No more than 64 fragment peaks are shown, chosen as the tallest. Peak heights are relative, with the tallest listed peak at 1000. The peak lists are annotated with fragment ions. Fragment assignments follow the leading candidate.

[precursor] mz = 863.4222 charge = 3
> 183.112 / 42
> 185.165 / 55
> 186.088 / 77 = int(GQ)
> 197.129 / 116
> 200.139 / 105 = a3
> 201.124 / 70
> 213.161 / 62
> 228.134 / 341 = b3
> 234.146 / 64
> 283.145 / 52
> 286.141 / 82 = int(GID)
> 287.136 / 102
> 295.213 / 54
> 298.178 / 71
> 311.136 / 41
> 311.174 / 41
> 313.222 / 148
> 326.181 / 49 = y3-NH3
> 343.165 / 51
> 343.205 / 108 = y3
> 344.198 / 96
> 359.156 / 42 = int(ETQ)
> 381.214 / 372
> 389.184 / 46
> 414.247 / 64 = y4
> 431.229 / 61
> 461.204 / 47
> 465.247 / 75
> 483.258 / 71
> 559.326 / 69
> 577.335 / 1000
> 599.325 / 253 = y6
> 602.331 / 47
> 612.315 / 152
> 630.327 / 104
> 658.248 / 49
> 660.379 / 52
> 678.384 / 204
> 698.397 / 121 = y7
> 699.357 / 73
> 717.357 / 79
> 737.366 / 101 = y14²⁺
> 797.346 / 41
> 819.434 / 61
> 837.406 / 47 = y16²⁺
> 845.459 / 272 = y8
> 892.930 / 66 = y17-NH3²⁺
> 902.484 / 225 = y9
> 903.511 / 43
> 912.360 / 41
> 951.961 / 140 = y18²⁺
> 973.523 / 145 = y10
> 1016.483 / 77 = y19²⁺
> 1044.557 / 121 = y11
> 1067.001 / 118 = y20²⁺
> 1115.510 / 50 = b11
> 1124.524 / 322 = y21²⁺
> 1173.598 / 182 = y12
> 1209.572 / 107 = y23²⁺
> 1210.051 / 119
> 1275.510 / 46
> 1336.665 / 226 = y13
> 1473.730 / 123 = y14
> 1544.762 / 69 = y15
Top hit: GLGIDTETQEAHYEAAGFVGQAPAR
Assignment confidence: 0.99
Bonds covered: 19 of 24
Species: Caenorhabditis elegans
Measured neutral mass: 2587.245 Da

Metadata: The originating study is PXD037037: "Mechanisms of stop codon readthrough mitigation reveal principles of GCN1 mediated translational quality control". The study's record names Caenorhabditis elegans and Homo sapiens. Enzymatic digestion was performed using trypsin. Fragmentation was carried out by HCD, with Q Exactive HF as the instrument.